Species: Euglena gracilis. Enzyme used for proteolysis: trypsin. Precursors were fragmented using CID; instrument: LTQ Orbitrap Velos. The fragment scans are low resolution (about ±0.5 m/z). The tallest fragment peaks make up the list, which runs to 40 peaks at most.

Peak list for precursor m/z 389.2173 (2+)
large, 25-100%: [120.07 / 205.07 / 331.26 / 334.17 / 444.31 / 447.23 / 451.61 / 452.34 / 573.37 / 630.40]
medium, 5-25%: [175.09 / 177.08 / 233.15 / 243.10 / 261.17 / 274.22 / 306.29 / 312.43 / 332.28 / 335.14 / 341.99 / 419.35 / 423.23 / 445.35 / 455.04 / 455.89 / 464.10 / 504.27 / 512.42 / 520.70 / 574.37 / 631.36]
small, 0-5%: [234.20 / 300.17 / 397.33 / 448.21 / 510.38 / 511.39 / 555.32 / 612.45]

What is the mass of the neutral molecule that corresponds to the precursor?
Taking the proton mass 1.00728 off the m/z and then multiplying by 2 gives 776.420 Da.

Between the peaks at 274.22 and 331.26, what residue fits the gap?
Difference 57.04, in line with glycine (G) (residue mass 57.02).

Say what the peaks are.
331.26: y3
444.31: y4
573.37: y5
630.40: y6
334.17: b3
205.07: b2
447.23: b4
631.36: y6 iso1
574.37: y5 iso1
177.08: a2
445.35: y4 iso1
175.09: y1
274.22: y2
504.27: b5
306.29: a3
448.21: b4 iso1
555.32: y5-H2O
612.45: y6-H2O

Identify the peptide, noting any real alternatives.
FGELGVR
Est. probability: 99%

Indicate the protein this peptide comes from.
Beta-1,3-glucan phosphorylase (LDP1, A0A8D4WZD9), residues 1035 to 1041 (other genes whose proteins hold it: 1).

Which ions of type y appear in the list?
y1, y2, y3, y4, y5 and y6.